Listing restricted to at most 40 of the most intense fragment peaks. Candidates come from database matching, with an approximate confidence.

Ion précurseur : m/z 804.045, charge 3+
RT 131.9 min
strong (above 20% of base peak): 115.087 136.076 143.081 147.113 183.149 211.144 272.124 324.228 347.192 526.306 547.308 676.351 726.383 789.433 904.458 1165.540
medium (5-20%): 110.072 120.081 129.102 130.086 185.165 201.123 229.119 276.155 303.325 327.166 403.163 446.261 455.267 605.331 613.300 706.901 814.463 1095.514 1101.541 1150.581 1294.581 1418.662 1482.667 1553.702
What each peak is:
m/z 272.124: b3
m/z 347.192: y3
m/z 143.081: b2
m/z 1165.540: y11
m/z 676.351: y6
m/z 324.228: internal PII
m/z 904.458: y8
m/z 211.144: internal PI
m/z 147.113: y1
m/z 726.383: b7
m/z 789.433: y7
m/z 115.087: a2
m/z 183.149: internal PI-CO
m/z 547.308: y5
m/z 526.306: internal PIIMA
m/z 130.086: y1-NH3
m/z 129.102: y1-H2O
m/z 276.155: y2
m/z 1101.541: y11-CH4SO
m/z 403.163: b4
m/z 446.261: y4
m/z 455.267: internal MPII
m/z 1482.667: y14
m/z 229.119: internal DI
m/z 613.300: b6
m/z 1553.702: y15
m/z 201.123: internal TV
m/z 1294.581: y12
m/z 1418.662: y14-CH4SO
First choice: AAEMPIIMASTEGGM(ox)DIETVAEK [high]
PTMs: oxidation on M15
Elemental formula: C100H168N24O38S3
Calculated mass: 2409.1114 Da
Cleavages seen: 17 of 22
Measured neutral mass: 2409.113 Da
Order not shown by the fragments: P5-I6, S10-T11, G13-M15

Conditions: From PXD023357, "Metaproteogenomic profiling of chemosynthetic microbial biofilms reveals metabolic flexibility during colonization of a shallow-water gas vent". Recorded for this sample: organism: microbial mat metagenome (Epsilon- and Gammaproteobacteria); material: filamentous microbial biofilm; setting: shallow-water marine gas vent, about 3 m depth; extract: total protein, Laemmli buffer and urea, in-gel trypsin digest; method: label-free nanoLC-MS/MS, C18, Q Exactive HF, data-dependent acquisition. Protein digestion was performed with trypsin.